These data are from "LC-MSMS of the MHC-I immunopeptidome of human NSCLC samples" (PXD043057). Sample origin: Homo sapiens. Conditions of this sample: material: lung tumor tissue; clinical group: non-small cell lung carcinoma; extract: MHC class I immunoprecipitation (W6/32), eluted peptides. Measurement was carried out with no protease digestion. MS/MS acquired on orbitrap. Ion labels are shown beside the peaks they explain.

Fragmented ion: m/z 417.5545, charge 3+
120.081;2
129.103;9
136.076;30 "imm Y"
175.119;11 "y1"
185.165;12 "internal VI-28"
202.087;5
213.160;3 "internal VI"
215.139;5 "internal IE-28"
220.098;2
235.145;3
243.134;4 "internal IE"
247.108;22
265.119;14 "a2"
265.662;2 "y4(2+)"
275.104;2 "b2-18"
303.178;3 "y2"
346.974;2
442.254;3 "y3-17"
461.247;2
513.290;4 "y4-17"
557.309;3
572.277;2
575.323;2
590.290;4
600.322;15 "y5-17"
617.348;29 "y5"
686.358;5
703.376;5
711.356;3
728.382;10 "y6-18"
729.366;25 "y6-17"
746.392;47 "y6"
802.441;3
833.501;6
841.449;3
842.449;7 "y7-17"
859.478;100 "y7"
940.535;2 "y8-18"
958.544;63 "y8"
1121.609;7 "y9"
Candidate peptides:
#1 EYVIESARQR (very high)
Calculated monoisotopic mass: 1249.6415 Da
Mass error: +0.1 ppm
Explained intensity: 83%
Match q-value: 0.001
Source protein: Transcription factor SPT20 homolog (SUPT20H, Q8NEM7)
Residues whose order the peaks leave open: A7-R8